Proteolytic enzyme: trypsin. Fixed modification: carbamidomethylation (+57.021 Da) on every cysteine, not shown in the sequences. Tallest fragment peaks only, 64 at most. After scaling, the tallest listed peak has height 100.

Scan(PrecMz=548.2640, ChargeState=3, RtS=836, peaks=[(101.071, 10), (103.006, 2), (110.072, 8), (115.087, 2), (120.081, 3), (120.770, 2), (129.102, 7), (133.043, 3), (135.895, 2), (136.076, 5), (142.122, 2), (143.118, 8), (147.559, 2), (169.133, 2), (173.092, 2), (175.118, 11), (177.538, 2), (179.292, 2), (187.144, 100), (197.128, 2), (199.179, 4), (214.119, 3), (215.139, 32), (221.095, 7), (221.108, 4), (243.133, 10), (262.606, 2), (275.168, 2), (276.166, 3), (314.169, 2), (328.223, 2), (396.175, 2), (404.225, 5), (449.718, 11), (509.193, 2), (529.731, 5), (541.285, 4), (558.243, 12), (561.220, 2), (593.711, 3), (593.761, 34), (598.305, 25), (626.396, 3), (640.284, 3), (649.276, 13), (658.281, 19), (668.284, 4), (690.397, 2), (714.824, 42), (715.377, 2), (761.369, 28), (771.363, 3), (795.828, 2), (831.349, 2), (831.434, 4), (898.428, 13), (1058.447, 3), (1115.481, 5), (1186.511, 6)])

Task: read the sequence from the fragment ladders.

The precursor, m/z 548.2640 with charge state 3+, has neutral mass 1641.770 Da.

y series, read from the C-terminus, starting from water plus a proton (19.018):
y1 175.118: +156.100 = R
y2 276.166: +101.048 = T
y3 404.225: +128.059 = Q
y4 541.285: +137.060 = H
y5 598.305: +57.020 = G
y6 761.369: +163.064 = Y
y7 898.428: +137.059 = H
y8 1058.447: +160.019 = C(+57.02)
y9 1115.481: +57.034 = G
y10 1186.511: +71.030 = A
Final y -> MH+: 456.27 = an unassigned stretch

b series, N-terminal end first, starting from the mass of a proton (1.007):
b2 215.139: +214.132 = a gap, perhaps L/I + T
b3 328.223: +113.084 = L/I

Between the cleavages of b 328.223 and y 1186.511, by the precursor mass: 129.05 = E

Putting the steps together: (214.132 Da)LEAGCHYGHQTR. This is not a full sequence. I and L are not distinguished.

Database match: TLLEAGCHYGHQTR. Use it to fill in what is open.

214.132 Da is TL, whose residues add up to 214.132.
Whole peptide: calculated 1641.768 Da, measured 1641.770.

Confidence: 99%
Explained peaks: immonium Q 101.071 | immonium H 110.072 | immonium C(cam) 133.043 | immonium Y 136.076 | y1 175.118 | a2 187.144 | b2-H2O 197.128 | b2 215.139 | internal LE 243.133 | y2 276.166 | internal LEA 314.169 | b3 328.223 | y3 404.225 | y7^2 449.718 | y8^2 529.731 | y4 541.285 | y9^2 558.243 | y10^2 593.761 | y5 598.305 | y11-H2O^2 649.276 | y11^2 658.281 | y12^2 714.824 | y6 761.369 | y13^2 771.363 | y7 898.428 | y8 1058.447 | y9 1115.481 | y10 1186.511